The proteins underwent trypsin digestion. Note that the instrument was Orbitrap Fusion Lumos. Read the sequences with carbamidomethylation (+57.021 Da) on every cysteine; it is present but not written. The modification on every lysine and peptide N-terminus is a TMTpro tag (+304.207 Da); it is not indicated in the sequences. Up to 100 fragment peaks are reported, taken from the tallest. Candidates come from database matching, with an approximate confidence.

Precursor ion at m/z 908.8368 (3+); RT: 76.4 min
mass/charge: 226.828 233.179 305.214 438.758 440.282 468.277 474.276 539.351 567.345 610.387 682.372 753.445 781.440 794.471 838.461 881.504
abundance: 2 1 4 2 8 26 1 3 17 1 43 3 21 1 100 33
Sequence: SLATAAGAVAGGVAGQGVQSAMNK
Confidence: weak, 60%
Close rivals: something else, weak, 40%
Ions assigned:
305.214,tag ion